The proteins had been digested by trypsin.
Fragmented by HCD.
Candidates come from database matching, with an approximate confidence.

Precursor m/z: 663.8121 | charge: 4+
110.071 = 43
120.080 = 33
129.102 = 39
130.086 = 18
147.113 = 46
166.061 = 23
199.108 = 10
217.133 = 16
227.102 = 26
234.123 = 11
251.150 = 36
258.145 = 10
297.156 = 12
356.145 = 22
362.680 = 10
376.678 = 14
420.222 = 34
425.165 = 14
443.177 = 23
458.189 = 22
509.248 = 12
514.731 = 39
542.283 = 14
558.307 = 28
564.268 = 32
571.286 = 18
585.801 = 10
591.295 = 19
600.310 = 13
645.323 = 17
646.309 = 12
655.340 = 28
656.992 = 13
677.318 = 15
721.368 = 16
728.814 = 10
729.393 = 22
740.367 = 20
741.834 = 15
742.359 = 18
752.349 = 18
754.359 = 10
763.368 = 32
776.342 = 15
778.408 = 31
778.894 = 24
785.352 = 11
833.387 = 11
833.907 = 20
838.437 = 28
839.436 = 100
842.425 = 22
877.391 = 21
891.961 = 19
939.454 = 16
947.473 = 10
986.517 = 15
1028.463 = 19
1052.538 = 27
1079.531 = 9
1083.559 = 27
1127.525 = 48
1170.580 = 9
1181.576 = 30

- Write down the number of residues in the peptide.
  The peptide is 23 residues long.

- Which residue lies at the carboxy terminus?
  K = lysine.

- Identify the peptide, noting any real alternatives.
  IHYNSHFEVPEESPFPSHAQATK
Posterior probability: 90%
Also possible: none

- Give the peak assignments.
  110.071 immonium H | 120.080 immonium F | 129.102 y1-18 | 130.086 y1-17 | 147.113 y1 | 199.108 internal-PE-28 | 227.102 internal-PE | 251.150 b2 | 356.145 internal-PEE | 376.678 b6^2 | 420.222 y8^2 | 443.177 internal-PEES | 509.248 y14^3 | 514.731 b8^2 | 542.283 y10^2 | 564.268 b9^2 | 585.801 y11^2 | 677.318 b11^2 | 741.834 b12^2 | 752.349 b6 | 754.359 y14-18^2 | 763.368 y14^2 | 776.342 b13-18^2 | 785.352 b13^2 | 839.436 y8 | 986.517 y9 | 1028.463 b8 | 1083.559 y10 | 1127.525 b9 | 1170.580 y11

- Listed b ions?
  b2, b6, b8, b9, b11, b12 and b13.

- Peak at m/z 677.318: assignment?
  Ion: b11^2. m/z: 677.318. Corresponds to the first 11 residues (IHYNSHFEVPE), charge 2+.